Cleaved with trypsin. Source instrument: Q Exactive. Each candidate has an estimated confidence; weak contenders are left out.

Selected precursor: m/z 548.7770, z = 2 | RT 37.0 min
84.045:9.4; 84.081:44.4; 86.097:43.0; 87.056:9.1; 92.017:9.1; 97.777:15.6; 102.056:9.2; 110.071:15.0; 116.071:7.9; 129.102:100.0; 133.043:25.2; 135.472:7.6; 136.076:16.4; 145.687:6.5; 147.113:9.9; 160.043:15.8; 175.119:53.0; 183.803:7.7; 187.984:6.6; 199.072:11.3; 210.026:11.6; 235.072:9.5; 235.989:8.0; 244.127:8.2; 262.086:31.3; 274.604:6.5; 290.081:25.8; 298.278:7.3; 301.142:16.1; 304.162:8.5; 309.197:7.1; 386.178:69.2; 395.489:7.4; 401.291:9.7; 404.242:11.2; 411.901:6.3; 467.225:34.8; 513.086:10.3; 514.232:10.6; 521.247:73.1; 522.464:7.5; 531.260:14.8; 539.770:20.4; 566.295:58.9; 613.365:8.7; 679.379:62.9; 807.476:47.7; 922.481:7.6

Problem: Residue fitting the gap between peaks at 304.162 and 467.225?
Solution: Here the gap is 163.063, a match for tyrosine (Y) with its residue mass of 163.063.

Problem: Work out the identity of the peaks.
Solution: {"175.119": "y1", "304.162": "y2", "467.225": "y3", "566.295": "y4", "679.379": "y5", "807.476": "y6", "404.242": "y6^2", "290.081": "b2", "531.260": "b4", "514.232": "b4-NH3", "133.043": "a1", "262.086": "a2", "539.770": "parent-H2O^2", "84.045": "imm. E-H2O", "84.081": "imm. K-NH3", "86.097": "imm. L/I", "102.056": "imm. E", "136.076": "imm. Y"}

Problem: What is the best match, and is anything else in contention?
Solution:
  C(cam)EKLVYER: confident, 99%

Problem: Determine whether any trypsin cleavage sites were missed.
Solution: 1, C-terminal to K3.